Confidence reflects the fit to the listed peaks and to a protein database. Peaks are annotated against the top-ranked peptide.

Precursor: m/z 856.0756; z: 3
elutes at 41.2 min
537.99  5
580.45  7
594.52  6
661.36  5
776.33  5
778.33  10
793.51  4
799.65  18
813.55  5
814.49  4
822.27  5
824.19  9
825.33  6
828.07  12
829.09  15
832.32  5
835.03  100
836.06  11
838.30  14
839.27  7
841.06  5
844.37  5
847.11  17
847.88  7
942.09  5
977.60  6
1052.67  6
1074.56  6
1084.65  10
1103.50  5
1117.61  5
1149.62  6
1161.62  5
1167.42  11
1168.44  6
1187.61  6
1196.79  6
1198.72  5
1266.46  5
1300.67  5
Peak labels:
661.36,y5
776.33,y6 +D
1167.42,y9 +DEM[Oxidation]
1266.46,y10 +V
1084.65,y18^2
1198.72,y20^2 +VE
799.65,y20^3
832.32,b8
1074.56,b10 +KN
537.99,b10^2
1187.61,b11 +I
594.52,b11^2
1300.67,b12 +L
1196.79,b21^2
1168.44,y9 iso1
ID: AVVESQAFKNILVDEM[Oxidation]DMM[Oxidation]HAR
How sure: 55%
Next best: AVVESQAFKNILVDEM[Oxidation]DM[Oxidation]MHAR (confidence 40%)
The doubt is over which residue is modified.
Neutral mass: 2565.205 Da

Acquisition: Sample details: run type: standard; material: synthetic tryptic peptide pool. Mass spectrometer: Orbitrap Fusion ETD. Fragmentation method: CID. Fragment m/z values are accurate only to about 0.5. Material: synthetic peptides.